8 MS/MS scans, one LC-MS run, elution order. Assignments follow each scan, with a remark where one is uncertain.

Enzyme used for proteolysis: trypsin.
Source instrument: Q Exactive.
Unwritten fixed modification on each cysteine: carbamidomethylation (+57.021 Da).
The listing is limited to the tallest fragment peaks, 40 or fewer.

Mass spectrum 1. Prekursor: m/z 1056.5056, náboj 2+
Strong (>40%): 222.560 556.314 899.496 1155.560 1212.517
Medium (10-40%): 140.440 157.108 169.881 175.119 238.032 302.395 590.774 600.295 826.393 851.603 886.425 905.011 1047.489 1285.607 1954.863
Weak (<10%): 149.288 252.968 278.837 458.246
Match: RPVSCPECPEPTQPTVTR picked at isotope +1 - 90%
PTMs: only the fixed ones
Interpreted peaks: y1-H2O = 157.108 | y1 = 175.119 | y5-NH3 = 556.314 | b5 = 600.295 | b7 = 826.393 | y8 = 899.496 | prec-NH3²⁺ = 1047.489 | b10 = 1212.517 | y11 = 1285.607 | y17 = 1954.863

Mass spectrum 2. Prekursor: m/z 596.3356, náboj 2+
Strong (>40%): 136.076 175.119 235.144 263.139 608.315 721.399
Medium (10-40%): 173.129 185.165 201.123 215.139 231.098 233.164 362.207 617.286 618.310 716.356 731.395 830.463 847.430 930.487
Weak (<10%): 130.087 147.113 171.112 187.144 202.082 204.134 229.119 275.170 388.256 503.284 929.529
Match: VYVVLN[Deamidated]DIAGK - 98%
PTMs: deamidation on N6
Interpreted peaks: y1-NH3 = 130.087 | imm. Y = 136.076 | y1 = 147.113 | int(LN[Deamidated]-CO) = 201.123 | y2 = 204.134 | int(LN[Deamidated]) = 229.119 | a2 = 235.144 | b2 = 263.139 | y3 = 275.170 | b3 = 362.207 | y4 = 388.256 | y5 = 503.284 | y6 = 618.310 | y7 = 731.395 | y8 = 830.463 | y9 = 929.529

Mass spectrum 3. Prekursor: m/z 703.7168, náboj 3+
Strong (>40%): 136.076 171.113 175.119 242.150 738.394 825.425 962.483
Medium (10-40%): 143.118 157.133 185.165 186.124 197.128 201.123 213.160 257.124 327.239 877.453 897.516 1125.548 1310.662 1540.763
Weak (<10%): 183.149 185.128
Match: LGAIGSLSVGKYHSPFFATR picked at isotope +1 - 90%
PTMs: none
Interpreted peaks: imm. Y = 136.076 | a2 = 143.118 | int(AI-CO) = 157.133 | b2 = 171.113 | y1 = 175.119 | int(AI) = 185.128 | int(GK) = 186.124 | int(SL) = 201.123 | b3 = 242.150 | y6 = 738.394 | y7 = 825.425 | y16²⁺ = 877.453 | y8 = 962.483 | y9 = 1125.548 | y11 = 1310.662

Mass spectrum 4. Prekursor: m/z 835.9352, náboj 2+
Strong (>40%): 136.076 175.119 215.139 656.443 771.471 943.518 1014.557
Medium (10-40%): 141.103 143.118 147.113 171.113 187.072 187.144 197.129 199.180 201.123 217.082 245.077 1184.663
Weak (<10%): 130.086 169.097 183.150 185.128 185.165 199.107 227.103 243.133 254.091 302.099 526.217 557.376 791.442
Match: Q[Deamidated]LDEGLAGDN[Deamidated]VGVLLR - 85%; or QLDEGLAGDN[Deamidated]VGVLLR picked at isotope +1 - 10%
Either deamidation, or the instrument picked a heavier isotope.
PTMs: deamidation on Q1 and deamidation on N10
Interpreted peaks (best match): int(GL-CO) = 143.118 | int(GL) = 171.113 | y1 = 175.119 | int(LA) = 185.128 | int(EG) = 187.072 | a2 = 215.139 | int(DE-CO) = 217.082 | b2 = 243.133 | int(DE) = 245.077 | int(DEG) = 302.099 | b5-H2O = 526.217 | y5 = 557.376 | y6 = 656.443 | y7 = 771.471 | y9 = 943.518 | y10 = 1014.557 | y12 = 1184.663

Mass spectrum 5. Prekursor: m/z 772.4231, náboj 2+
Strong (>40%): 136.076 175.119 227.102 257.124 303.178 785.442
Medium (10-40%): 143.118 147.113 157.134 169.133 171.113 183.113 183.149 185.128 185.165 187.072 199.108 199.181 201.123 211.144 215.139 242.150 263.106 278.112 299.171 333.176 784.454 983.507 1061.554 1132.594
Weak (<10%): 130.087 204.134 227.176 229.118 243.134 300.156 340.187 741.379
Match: LGIQAFEPQ[Deamidated]LIEGK - 95%
PTMs: deamidation on Q9
Interpreted peaks: y1-NH3 = 130.087 | a2 = 143.118 | y1 = 147.113 | b2 = 171.113 | y2 = 204.134 | int(GIQ) = 299.171 | int(IEG) = 300.156 | y3 = 333.176 | int(PQ[Deamidated]L) = 340.187 | y7 = 785.442 | y9 = 1061.554 | y10 = 1132.594

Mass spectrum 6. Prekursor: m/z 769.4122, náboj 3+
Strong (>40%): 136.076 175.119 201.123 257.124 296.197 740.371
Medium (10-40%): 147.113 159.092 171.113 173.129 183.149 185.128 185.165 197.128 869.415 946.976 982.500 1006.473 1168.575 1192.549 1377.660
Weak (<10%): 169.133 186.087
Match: LSIVPTFGIGKWHEPYFGTR picked at isotope +1 - 90%
PTMs: none
Interpreted peaks: imm. Y = 136.076 | imm. W = 159.092 | int(VP-CO) = 169.133 | int(GI) = 171.113 | a2 = 173.129 | y1 = 175.119 | int(VP) = 197.128 | b2 = 201.123 | b3-H2O = 296.197 | y6 = 740.371 | y7 = 869.415 | y16²⁺ = 946.976 | y8 = 1006.473 | y9 = 1192.549 | y11 = 1377.660

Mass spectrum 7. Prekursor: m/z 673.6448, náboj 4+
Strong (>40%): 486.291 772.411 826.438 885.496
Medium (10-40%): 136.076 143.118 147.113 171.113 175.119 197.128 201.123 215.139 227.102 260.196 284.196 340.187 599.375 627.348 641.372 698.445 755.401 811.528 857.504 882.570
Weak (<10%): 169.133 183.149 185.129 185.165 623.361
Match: ARAAAENIIPTTTGAAKATALVLPQ[Deamidated]LK - 90%
PTMs: deamidation on Q25
Interpreted peaks: y1 = 147.113 | y2 = 260.196 | int(ALV) = 284.196 | int(LPQ[Deamidated]) = 340.187 | y4 = 486.291 | y5 = 599.375 | y6 = 698.445 | b16²⁺ = 755.401 | y7 = 811.528 | y8 = 882.570

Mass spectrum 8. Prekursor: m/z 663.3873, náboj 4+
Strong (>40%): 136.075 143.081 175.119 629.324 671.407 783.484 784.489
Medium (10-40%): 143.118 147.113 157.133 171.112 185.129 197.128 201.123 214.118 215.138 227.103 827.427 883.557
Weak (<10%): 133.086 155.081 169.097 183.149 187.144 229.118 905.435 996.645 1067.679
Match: AAAENIIPTTTGAAKATALVLPQ[Deamidated]LKGK picked at isotope +1 - 50%
Interpreted peaks: b2 = 143.081 | y1 = 147.113 | b3 = 214.118 | y6 = 671.407 | y7 = 784.489 | y8 = 883.557 | y9 = 996.645 | y10 = 1067.679